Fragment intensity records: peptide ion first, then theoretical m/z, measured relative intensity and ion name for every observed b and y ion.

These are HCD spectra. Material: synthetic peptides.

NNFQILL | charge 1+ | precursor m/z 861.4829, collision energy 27
229.093 66 b2+
376.162 82 b3+
486.329 14 y4+
504.220 78 b4+
617.304 100 b5+
730.388 31 b6+

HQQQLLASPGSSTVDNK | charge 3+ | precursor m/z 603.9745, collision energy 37
131.081 3 y2++
147.113 10 y1+
197.595 3 b3++
261.156 35 y2+
261.625 34 b4++
266.125 23 b2+
318.167 30 b5++
374.709 9 b6++
376.183 29 y3+
394.183 19 b3+
410.227 2 b7++
452.722 30 y9++
453.743 2 b8++
475.251 12 y4+
496.238 3 y10++
522.242 89 b4+
576.299 11 y5+
635.326 100 b5+
663.331 12 y6+
748.410 36 b6+
750.363 16 y7+
807.384 36 y8+
819.447 15 b7+
904.437 47 y9+
906.479 7 b8+
991.469 8 y10+
1062.506 7 y11+
1175.590 1 y12+

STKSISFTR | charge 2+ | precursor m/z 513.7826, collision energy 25
175.119 4 y1+
189.087 9 b2+
276.167 2 y2+
317.182 8 b3+
404.214 12 b4+
419.743 79 y7++
423.235 6 y3+
470.267 13 y8++
510.267 37 y4+
517.298 7 b5+
604.330 2 b6+
623.351 28 y5+
710.383 100 y6+
838.478 24 y7+

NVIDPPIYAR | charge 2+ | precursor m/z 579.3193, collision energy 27
175.119 1 y1+
214.119 47 b2+
310.182 2 y5++
327.203 10 b3+
358.708 25 y6++
409.219 1 y3+
442.230 4 b4+
619.356 5 y5+
716.409 100 y6+
831.436 21 y7+
944.520 24 y8+

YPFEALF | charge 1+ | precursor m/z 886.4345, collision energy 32
166.086 10 y1+
261.123 100 b2+
279.170 16 y2+
408.192 58 b3+
537.234 98 b4+
608.271 85 b5+
721.356 24 b6+
723.371 14 y6+

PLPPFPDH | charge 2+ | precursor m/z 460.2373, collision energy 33
156.077 68 y1+
211.144 29 b2+
271.104 7 y2+
306.642 43 y5++
355.169 100 y6++
368.156 92 y3+
515.225 22 y4+
612.278 58 y5+
709.330 81 y6+

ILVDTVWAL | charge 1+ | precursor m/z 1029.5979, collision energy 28
227.175 40 b2+
326.244 35 b3+
389.218 21 y3+
441.271 30 b4+
542.318 100 b5+
641.387 58 b6+
827.466 35 b7+
898.503 63 b8+

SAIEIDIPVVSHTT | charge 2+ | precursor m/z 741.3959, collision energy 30
120.066 2 y1+
159.076 5 b2+
221.113 2 y2+
272.160 54 b3+
358.172 26 y3+
370.701 5 y7++
401.203 32 b4+
445.204 39 y4+
484.756 1 y9++
514.287 27 b5+
544.273 22 y5+
605.819 2 y11++
629.314 4 b6+
643.341 4 y6+
681.867 5 b13++
740.394 100 y7+
742.398 5 b7+
968.505 42 y9+
1210.631 12 y11+

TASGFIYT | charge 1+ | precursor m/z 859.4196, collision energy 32
173.092 18 b2+
260.124 11 b3+
283.129 29 y2+
317.146 23 b4+
396.213 3 y3+
464.214 100 b5+
577.298 30 b6+
740.361 14 b7+
758.372 3 y7+

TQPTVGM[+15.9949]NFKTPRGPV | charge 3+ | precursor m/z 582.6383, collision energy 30
215.139 2 y2+
230.114 50 b2+
272.160 1 y3+
525.314 12 y5+
581.805 1 y10++
610.316 10 y11++
626.362 9 y6+
659.850 13 y12++
710.374 13 y13++
754.457 4 y7+
758.901 100 y14++
901.525 2 y8+
1015.568 2 y9+
1219.625 1 y11+

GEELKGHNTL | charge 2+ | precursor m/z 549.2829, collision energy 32
132.102 9 y1+
187.071 100 b2+
233.150 30 y2+
316.114 67 b3+
347.193 4 y3+
376.190 21 b7++
391.730 4 y7++
429.198 12 b4+
433.212 80 b8++
456.251 5 y8++
483.736 36 b9++
520.772 9 y9++
541.273 39 y5+
557.293 6 b5+
614.314 6 b6+
669.368 54 y6+
751.373 44 b7+
782.452 27 y7+
865.416 16 b8+
911.495 25 y8+